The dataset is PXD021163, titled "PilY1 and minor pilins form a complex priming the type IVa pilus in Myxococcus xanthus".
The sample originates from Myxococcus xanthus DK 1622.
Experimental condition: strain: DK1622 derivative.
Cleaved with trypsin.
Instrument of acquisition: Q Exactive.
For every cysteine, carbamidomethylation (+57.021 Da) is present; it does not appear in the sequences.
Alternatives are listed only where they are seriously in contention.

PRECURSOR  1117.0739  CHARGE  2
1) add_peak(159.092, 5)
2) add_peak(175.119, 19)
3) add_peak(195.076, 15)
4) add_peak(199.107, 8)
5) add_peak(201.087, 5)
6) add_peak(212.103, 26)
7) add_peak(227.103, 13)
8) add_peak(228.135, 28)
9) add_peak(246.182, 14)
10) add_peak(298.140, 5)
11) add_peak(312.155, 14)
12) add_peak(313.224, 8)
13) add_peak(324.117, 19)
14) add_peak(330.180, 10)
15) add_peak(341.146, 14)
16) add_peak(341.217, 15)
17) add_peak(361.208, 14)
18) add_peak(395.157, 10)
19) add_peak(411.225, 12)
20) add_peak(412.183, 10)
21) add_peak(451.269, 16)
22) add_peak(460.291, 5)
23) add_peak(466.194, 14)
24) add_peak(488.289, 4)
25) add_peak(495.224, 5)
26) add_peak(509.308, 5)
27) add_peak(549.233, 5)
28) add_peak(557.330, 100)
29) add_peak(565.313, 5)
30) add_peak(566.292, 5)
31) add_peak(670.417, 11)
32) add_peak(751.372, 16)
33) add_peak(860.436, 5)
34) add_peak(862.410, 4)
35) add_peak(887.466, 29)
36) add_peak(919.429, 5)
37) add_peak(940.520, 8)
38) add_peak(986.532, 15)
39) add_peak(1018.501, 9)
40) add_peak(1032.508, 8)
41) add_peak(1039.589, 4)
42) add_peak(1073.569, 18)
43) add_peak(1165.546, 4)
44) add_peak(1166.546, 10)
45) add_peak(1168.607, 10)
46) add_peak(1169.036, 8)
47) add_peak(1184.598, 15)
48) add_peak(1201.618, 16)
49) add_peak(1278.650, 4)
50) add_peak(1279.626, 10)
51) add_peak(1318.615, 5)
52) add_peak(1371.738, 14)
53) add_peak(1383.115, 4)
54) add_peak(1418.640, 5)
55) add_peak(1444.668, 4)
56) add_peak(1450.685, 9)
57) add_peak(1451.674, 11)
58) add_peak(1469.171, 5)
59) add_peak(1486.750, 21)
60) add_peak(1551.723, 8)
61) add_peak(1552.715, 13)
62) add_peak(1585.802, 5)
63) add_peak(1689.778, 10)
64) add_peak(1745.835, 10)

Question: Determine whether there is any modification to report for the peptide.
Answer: No modification to report.

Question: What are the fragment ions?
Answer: 246.182: y2 +VK, 361.208: y3 +D, 557.330: y5 +PV, 670.417: y6 +I, 887.466: y8 +GC, 986.532: y9 +V, 1073.569: y10 +S, 1201.618: y11 +Q, 1371.738: y13 +GI, 1486.750: y14 +D, 1585.802: y15 +V, 1745.835: y16 +C, 228.135: b3 +AGV, 341.217: b4 +L, 488.289: b5 +F, 862.410: b8 +CVD, 919.429: b9 +G, 1032.508: b10 +I, 1184.598: y11-NH3, 313.224: a4, 460.291: a5, 312.155: internal PVD, 411.225: internal PVDV

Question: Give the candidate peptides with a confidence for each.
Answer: AGVLFCVDGIQSVGCIPVDVK [0.99]

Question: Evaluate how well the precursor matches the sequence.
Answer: The error is +2.2 ppm relative to the theoretical m/z of 1117.0714.

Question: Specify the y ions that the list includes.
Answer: y2, y3, y5, y6, y8, y9, y10, y11, y13, y14, y15 and y16.

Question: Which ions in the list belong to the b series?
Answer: b3, b4, b5, b8, b9 and b10.

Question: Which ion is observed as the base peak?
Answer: The ion at m/z 557.330 is y5, corresponding to the last 5 residues (PVDVK), charge 1+.